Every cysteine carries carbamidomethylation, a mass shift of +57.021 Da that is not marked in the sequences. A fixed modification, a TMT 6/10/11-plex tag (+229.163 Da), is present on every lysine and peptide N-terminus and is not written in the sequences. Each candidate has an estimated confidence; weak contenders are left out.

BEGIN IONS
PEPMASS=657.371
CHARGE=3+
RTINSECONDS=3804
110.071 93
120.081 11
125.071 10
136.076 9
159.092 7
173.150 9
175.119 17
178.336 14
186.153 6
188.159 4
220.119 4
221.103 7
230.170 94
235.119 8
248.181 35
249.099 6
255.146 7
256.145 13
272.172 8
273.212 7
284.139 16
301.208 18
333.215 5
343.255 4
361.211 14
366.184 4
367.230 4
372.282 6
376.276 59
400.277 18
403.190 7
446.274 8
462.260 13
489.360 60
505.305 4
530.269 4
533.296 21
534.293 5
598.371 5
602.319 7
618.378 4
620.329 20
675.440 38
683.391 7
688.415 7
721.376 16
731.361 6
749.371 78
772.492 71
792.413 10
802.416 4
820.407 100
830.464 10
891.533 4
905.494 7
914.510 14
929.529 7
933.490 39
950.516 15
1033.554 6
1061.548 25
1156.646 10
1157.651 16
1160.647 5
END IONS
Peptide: MTASEALQHPWLK [confident, 99%]
Mods: only the fixed ones
Elemental formula: C84[13C]8H146N20[15N]2O23S
Calculated monoisotopic mass: 1969.0861 Da
Share of listed intensity explained: 71%
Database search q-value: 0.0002
Source protein: Titin (TTN, Q8WZ42)
Taxon: Homo sapiens
Observed mass: 1969.091 Da
Ions assigned:
* 110.071 = imm(H)
* 159.092 = imm(W)
* 230.170 = intact tag
* 235.119 = internal-HP
* 256.145 = internal-PW-28
* 284.139 = internal-PW
* 333.215 = a1
* 361.211 = b1
* 376.276 = y1
* 462.260 = b2
* 489.360 = y2
* 505.305 = a3
* 533.296 = b3
* 602.319 = b4-18
* 620.329 = b4
* 675.440 = y3
* 721.376 = a5
* 731.361 = b5-18
* 749.371 = b5
* 772.492 = y4
* 792.413 = a6
* 820.407 = b6
* 905.494 = a7
* 933.490 = b7
* 1033.554 = a8
* 1061.548 = b8

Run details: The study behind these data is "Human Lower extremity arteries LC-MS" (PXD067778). Species: Homo sapiens. Cleaved with trypsin. Instrument = TripleTOF 5600; fragmentation = HCD.